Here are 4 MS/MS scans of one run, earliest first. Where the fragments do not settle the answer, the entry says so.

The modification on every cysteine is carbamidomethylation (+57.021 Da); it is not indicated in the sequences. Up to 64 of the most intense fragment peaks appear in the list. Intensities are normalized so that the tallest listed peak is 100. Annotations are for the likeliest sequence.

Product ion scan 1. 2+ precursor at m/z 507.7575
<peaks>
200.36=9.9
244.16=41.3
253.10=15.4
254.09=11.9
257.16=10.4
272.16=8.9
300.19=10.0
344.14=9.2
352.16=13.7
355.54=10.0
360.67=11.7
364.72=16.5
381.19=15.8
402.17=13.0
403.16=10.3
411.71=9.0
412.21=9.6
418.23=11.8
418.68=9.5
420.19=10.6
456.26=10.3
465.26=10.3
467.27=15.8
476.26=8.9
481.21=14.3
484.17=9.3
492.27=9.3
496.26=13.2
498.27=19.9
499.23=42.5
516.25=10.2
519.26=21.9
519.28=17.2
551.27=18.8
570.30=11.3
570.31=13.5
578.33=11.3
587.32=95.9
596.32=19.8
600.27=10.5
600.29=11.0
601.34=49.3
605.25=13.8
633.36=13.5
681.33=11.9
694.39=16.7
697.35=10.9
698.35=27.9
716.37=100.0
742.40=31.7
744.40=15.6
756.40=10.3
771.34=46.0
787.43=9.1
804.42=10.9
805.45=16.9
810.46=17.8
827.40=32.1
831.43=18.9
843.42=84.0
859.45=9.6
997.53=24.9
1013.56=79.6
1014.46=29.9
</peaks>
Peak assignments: 244.16 is y2+; 496.26 is y4+; 742.40 is y6+; 843.42 is y7+; 420.19 is b4+; 519.26 is b5+; 771.34 is b7+; 402.17 is b4-H2O+; 403.16 is b4-NH3+
Sequence: GNTFVHDPK, 30%

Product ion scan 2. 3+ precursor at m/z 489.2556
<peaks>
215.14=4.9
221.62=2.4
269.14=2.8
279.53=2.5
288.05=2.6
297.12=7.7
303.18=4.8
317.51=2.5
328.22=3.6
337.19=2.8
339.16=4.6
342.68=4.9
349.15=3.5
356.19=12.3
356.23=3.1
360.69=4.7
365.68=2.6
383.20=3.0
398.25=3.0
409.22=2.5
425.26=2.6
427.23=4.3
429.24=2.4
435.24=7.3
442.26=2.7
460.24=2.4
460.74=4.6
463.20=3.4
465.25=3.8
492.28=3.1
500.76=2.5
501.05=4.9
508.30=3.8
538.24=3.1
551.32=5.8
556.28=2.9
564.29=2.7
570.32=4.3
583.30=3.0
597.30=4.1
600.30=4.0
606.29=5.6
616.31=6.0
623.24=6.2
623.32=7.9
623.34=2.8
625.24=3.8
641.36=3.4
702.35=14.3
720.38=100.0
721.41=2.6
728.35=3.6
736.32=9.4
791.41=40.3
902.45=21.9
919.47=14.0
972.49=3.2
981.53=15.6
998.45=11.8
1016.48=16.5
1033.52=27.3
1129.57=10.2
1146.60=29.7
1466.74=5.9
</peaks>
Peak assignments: -
Sequence: not identified

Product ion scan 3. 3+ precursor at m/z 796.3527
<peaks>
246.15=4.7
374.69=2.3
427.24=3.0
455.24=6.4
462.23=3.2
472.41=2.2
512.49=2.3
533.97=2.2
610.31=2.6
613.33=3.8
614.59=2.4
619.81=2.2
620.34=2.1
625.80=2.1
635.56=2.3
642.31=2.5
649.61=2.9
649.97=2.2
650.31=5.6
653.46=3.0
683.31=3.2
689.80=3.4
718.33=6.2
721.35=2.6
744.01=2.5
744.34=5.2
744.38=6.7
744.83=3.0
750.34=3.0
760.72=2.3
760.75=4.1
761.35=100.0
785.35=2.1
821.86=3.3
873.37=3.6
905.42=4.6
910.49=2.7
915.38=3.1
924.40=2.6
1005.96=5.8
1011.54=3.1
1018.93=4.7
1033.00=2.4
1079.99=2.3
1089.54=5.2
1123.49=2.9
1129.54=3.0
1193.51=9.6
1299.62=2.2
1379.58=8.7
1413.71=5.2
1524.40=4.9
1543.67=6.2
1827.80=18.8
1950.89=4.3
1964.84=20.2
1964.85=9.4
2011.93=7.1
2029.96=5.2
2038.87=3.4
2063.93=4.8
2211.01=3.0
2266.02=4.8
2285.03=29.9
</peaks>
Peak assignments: -
Sequence: unknown

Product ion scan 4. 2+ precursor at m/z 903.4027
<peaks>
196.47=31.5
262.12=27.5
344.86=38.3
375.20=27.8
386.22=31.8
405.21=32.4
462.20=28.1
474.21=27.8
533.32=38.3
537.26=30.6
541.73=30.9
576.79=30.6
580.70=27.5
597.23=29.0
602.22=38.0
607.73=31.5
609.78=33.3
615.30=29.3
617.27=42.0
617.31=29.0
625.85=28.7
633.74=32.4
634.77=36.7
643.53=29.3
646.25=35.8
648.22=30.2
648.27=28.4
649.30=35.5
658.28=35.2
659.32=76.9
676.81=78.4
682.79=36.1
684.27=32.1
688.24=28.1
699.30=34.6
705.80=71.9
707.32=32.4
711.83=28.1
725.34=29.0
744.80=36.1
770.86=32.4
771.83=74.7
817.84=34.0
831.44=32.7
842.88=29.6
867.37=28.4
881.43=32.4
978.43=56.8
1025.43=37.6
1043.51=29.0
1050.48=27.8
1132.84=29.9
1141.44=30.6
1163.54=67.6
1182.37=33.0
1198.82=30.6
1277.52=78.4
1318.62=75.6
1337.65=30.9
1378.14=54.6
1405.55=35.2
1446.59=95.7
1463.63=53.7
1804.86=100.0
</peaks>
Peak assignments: -
Sequence: unknown

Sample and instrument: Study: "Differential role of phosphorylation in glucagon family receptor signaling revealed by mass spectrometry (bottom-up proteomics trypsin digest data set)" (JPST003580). Organism of origin: Homo sapiens. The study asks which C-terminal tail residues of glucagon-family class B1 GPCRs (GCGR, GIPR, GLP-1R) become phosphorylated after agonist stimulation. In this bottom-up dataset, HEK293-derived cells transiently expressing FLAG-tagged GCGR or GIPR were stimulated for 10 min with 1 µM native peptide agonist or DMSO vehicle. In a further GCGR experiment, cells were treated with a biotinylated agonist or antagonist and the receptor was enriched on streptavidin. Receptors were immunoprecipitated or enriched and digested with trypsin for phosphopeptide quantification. Sample details: strain: FreeStyle 293-F; material: cells; treatment: biotinylated GCGR antagonist; dose: 1 µM; time: 10 min. Proteolysis was carried out with trypsin.